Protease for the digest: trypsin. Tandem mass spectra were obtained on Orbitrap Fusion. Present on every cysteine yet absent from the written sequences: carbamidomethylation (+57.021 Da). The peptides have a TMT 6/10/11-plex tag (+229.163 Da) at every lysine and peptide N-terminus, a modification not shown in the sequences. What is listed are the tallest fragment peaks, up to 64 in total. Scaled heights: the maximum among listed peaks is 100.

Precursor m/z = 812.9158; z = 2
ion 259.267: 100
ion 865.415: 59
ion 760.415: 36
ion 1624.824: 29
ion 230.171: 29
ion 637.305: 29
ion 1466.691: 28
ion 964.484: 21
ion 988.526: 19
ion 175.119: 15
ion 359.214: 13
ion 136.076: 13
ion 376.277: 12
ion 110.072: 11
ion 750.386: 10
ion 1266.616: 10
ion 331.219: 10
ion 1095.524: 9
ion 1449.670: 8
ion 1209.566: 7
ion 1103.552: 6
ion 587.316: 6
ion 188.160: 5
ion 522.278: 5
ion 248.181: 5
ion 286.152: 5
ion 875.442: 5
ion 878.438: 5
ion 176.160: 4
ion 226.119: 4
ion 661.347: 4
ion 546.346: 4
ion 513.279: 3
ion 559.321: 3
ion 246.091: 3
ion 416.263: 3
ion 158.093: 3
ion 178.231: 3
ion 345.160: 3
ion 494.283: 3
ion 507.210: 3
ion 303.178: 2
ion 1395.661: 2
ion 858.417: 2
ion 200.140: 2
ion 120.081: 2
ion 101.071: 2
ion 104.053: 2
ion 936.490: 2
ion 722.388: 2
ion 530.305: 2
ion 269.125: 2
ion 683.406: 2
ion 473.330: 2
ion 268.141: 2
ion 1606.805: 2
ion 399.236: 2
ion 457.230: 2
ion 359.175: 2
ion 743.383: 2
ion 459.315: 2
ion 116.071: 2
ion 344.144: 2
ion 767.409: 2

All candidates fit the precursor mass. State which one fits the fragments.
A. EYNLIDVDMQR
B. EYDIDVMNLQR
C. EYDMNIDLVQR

Choose B, EYDIDVMNLQR. The number of matched b and y ions is 6 for A, 18 for B and 8 for C.

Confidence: confident
Fragment annotation: imm. Q 101.071 | imm. M 104.053 | imm. Y 136.076 | y(1)-NH3 158.093 | y(1) 175.119 | whole tag 230.171 | MN internal 246.091 | y(2)-NH3 286.152 | y(2) 303.178 | a(1) 331.219 | DID internal 344.144 | VMN internal 345.160 | MNL internal 359.175 | b(1) 359.214 | y(3)-NH3 399.236 | y(3) 416.263 | a(2) 494.283 | YDID internal 507.210 | y(4)-NH3 513.279 | b(2) 522.278 | y(4) 530.305 | b(3) 637.305 | y(5) 661.347 | a(4) 722.388 | y(6)-NH3 743.383 | b(4) 750.386 | y(6) 760.415 | y(7)-NH3 858.417 | b(5) 865.415 | y(7) 875.442 | a(6) 936.490 | b(6) 964.484 | y(8) 988.526 | b(7) 1095.524 | y(9) 1103.552 | b(8) 1209.566 | y(10) 1266.616 | p 1624.824